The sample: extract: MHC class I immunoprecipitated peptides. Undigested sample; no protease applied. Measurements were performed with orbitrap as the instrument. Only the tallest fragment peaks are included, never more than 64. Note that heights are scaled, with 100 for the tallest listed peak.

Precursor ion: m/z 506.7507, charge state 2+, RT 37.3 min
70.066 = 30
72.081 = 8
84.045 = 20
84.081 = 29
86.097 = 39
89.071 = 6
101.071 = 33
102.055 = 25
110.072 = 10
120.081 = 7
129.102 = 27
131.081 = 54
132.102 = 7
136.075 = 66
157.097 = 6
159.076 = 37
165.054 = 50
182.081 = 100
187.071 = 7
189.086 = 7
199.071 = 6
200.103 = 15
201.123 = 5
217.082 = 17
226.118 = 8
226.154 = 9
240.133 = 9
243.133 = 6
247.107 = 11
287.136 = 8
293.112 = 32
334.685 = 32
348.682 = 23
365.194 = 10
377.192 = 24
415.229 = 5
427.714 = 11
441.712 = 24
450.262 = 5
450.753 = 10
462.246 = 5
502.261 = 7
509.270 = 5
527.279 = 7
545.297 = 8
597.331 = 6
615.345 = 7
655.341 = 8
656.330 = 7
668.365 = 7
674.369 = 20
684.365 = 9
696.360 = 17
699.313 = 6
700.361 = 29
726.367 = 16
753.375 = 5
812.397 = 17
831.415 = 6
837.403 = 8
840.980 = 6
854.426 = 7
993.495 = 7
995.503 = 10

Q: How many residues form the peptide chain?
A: 9 residues long.

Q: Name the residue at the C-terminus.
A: That is tyrosine (Y).

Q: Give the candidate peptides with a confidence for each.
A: SAQKSLSEY
Estimated probability: 0.99

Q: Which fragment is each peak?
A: 84.045 = imm E-18, 84.081 = imm K-17, 86.097 = imm L/I, 101.071 = imm Q, 102.055 = imm E, 131.081 = a2, 136.075 = imm Y, 159.076 = b2, 182.081 = y1, 287.136 = b3, 293.112 = y2-18, 415.229 = b4, 427.714 = y7^2, 502.261 = b5, 597.331 = b6-18, 615.345 = b6, 684.365 = b7-18, 726.367 = y6, 831.415 = b8, 837.403 = y7-17, 854.426 = y7

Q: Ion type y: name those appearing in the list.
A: y1, y6 and y7.

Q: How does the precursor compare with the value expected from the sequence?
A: Using the theoretical m/z of 506.7509, one obtains an error of -0.4 ppm.

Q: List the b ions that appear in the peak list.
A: b2, b3, b4, b5, b6 and b8.